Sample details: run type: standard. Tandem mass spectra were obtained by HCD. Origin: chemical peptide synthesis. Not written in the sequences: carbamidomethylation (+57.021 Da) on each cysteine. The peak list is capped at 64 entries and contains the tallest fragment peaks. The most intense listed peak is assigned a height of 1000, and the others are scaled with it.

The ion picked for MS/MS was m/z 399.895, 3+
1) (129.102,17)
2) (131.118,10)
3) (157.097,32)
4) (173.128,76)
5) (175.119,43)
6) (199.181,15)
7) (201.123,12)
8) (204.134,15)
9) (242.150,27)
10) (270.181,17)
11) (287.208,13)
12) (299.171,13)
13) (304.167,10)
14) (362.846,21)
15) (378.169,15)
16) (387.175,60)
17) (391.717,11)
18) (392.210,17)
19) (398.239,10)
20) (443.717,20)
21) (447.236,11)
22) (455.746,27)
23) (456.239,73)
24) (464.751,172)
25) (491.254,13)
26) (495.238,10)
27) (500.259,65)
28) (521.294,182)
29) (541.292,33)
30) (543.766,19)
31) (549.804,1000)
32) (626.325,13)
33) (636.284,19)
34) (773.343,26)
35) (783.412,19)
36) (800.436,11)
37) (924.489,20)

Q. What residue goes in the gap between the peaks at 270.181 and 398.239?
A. Subtraction gives 128.058, which matches the residue mass of glutamine (Q) (128.059).

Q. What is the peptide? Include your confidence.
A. VGLQPSGRLDR (secure)

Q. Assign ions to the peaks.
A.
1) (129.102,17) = a2
2) (131.118,10) = none
3) (157.097,32) = b2
4) (173.128,76) = none
5) (175.119,43) = y1
6) (199.181,15) = none
7) (201.123,12) = none
8) (204.134,15) = none
9) (242.150,27) = int(LQ)
10) (270.181,17) = b3
11) (287.208,13) = none
12) (299.171,13) = int(GLQ)
13) (304.167,10) = none
14) (362.846,21) = none
15) (378.169,15) = none
16) (387.175,60) = none
17) (391.717,11) = y7-18^2
18) (392.210,17) = y7-17^2
19) (398.239,10) = b4
20) (443.717,20) = none
21) (447.236,11) = none
22) (455.746,27) = y8-18^2
23) (456.239,73) = y8-17^2
24) (464.751,172) = y8^2
25) (491.254,13) = none
26) (495.238,10) = none
27) (500.259,65) = none
28) (521.294,182) = y9^2
29) (541.292,33) = y10-17^2
30) (543.766,19) = none
31) (549.804,1000) = y10^2
32) (626.325,13) = int(PSGRLD)
33) (636.284,19) = none
34) (773.343,26) = none
35) (783.412,19) = y7-17
36) (800.436,11) = y7
37) (924.489,20) = none

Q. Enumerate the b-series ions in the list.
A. b2, b3 and b4.

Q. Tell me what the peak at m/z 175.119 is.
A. The signal at m/z 175.119 corresponds to y1, namely the last residue (R), charge 1+.

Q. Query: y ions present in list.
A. y1, y7, y8, y9 and y10.

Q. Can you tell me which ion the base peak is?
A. The signal at m/z 549.804 is annotated y10^2: the last 10 residues (GLQPSGRLDR), charge 2+.